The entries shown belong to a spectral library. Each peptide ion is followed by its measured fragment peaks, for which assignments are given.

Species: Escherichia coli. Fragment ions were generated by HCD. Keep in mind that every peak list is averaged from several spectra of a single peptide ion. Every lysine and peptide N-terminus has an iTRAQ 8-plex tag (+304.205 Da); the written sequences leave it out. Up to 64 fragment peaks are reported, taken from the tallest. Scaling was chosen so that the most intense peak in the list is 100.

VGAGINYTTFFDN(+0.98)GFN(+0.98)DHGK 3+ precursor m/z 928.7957
101.07 8
110.07 65 imm(H)
136.08 100 imm(Y)
139.09 25
141.09 15
141.10 15
143.10 29
143.11 8
145.10 31
145.11 16
147.11 30
149.12 21
157.10 17
158.08 7
159.09 7
159.10 9
160.09 7
161.11 13
162.10 9
163.10 20
163.11 19
165.12 8
166.10 39
175.12 17
185.09 14
201.18 71
203.18 21
205.19 33
213.09 8
219.19 60
221.20 15
223.20 25
226.12 8
259.09 28
285.16 7 internal GIN
305.21 44 whole tag
323.20 29 y3(2+)
376.29 7 a1
380.72 31 y4(2+)
404.28 85 b1
438.23 26 y5(2+)
451.32 54 y1
461.30 20 b2
490.28 18
508.34 66 y2
532.34 26 b3
540.28 36 y7(2+)
582.32 15
589.36 49 b4
597.79 20 y8(2+)
645.40 49 y3
655.30 9 y9(2+)
702.45 39 b5
760.42 25 y4
816.49 73 b6
875.45 25 y5
979.55 18 b7
1079.54 23 y7
1080.56 15
1163.63 15 b9-H2O
1194.57 20 y8
1309.59 12 y9
1456.65 11 y10
1705.82 7 b13
Match confidence: confident

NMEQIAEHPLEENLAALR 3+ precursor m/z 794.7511
101.07 7 imm(Q)
102.06 8 imm(E)
104.05 4 imm(M)
110.07 100 imm(H)
129.07 2
136.08 7
139.09 5
141.09 3
141.10 5
143.10 6
143.11 2
145.10 9
145.11 4
147.11 7
149.12 5
157.10 2
158.09 3 y1-NH3
161.11 3
163.10 3
163.11 4
165.12 2
166.10 5
175.12 15 y1
183.15 13 internal PL-CO
201.18 19
203.18 5
205.19 7
211.14 7 internal PL
219.19 21
221.10 4
221.19 6
223.20 7
235.12 4 internal HP
240.10 2 internal EQ-H2O
243.13 2 internal LE
244.09 2 internal EN
249.10 3 internal EH-H2O
258.11 3 internal EQ
259.09 4 internal EE
267.11 4 internal EH
284.12 11
288.20 2 y2
305.21 9 whole tag
338.15 3 internal AEH
404.20 5
419.25 13 b1
449.24 2 y8-H2O(2+)
451.32 20
469.23 2 internal PLEE
550.29 7 b2
562.35 2
563.32 6 y10(2+)
629.32 6 b8(2+)
651.34 2 a3
657.41 7 y6
679.34 14 b3
786.45 9 y7
807.40 27 b4
915.49 14 y8
920.48 14 b5
991.52 12 b6
1028.58 11 y9
1120.57 23 b7
1125.63 61 y10
Match confidence: confident

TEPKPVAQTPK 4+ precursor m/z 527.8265
101.07 8 imm(Q)
102.06 10 imm(E)
110.07 18
139.09 13
141.09 8
141.10 11
143.10 19
145.10 20
145.11 10
147.11 18
149.12 14
153.11 9
157.10 6
159.11 5
161.11 7
163.10 10
163.11 10
165.12 8
166.10 17
169.13 43
175.12 22
184.11 6
197.13 30
200.10 8
201.18 50
203.19 14
205.19 16
212.10 9
213.09 9
215.12 5
219.20 46
221.20 12
223.20 14
268.17 12 internal PVA
274.69 46 y2(2+)
284.18 7
305.21 28 whole tag
323.22 9
362.23 5
388.25 13
388.30 6
396.23 7 internal PVAQ
406.26 11 b1
451.32 47 y1
461.30 19
506.28 6
517.29 7 b2-H2O
518.84 15
523.83 9 b4-H2O(2+)
530.36 9 y2-H2O
532.33 9
532.83 100 b4(2+)
535.30 30 b2
548.37 76 y2
616.90 8
630.89 16 b6(2+)
649.39 10
666.41 12 b7(2+)
730.45 5 b8(2+)
730.95 5 b8(2+) M+1
749.37 10
750.35 5
760.45 11 y4-NH3
846.47 5
Match confidence: confident

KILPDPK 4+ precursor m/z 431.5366
110.07 3
129.10 3
130.09 2
139.09 5
141.09 3
141.10 7
143.10 8
143.11 2
145.10 10
145.11 5
147.11 8
149.12 4
153.11 16
157.10 2
159.10 2
160.09 2
161.11 3
162.10 2
163.10 13
163.11 5
165.12 3
166.10 9
184.10 2
185.09 9 internal PD-CO
201.11 3
201.18 24
203.18 6
205.19 7
213.09 23 internal PD
215.12 3
219.19 20
221.19 4
223.20 5
233.13 2
247.13 2
251.16 18
274.19 2
274.69 34 y2(2+)
284.18 3
304.23 3
305.21 13 whole tag
314.68 2
322.24 4
326.17 3 internal LPD
355.26 6
361.03 2
368.76 12
369.26 100 b1(2+)
388.29 4
404.28 3
411.80 17
425.30 8
425.80 52 b2(2+)
433.31 3 y1-H2O
450.31 3
451.32 37 y1
468.35 7
482.34 16 b3(2+)
518.32 3
519.33 3
522.35 3 b4-NH3(2+)
547.37 2
548.37 35 y2
588.38 6 b5(2+)
Match confidence: confident